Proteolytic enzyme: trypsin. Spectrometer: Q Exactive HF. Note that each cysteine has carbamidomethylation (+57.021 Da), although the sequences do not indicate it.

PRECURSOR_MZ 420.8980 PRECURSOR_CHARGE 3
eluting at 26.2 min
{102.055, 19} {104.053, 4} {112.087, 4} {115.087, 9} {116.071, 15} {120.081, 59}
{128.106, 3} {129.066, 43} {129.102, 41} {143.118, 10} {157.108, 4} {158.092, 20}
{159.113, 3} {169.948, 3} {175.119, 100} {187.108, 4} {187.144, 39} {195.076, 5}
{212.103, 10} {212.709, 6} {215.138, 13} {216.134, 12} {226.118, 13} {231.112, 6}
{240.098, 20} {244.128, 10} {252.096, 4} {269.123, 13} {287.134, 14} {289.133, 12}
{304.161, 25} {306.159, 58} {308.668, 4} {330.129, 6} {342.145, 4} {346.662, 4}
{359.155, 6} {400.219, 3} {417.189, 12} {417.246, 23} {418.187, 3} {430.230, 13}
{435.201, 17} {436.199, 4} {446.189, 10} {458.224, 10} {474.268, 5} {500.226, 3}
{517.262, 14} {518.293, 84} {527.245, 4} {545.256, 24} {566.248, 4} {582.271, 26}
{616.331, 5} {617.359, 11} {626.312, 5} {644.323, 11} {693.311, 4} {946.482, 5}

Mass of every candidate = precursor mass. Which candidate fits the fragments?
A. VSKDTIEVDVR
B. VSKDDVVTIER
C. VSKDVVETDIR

Option B: VSKDDVVTIER.

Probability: 0.99
Peaks accounted for:
mz,ion
102.06,imm(E)
112.09,imm(R-NH3)
157.11,y1-H2O
158.09,y1-NH3
159.11,a2
175.12,y1
187.11,b2
287.13,y2-NH3
304.16,y2
330.13,int. DDV
359.16,int. KDD
400.22,y3-NH3
417.25,y3
430.23,b4
446.19,int. SKDD
458.22,int. KDDV
517.26,a5
518.29,y4
527.25,b5-H2O
545.26,b5
616.33,a6
617.36,y5
626.31,b6-H2O
644.32,b6
946.48,y8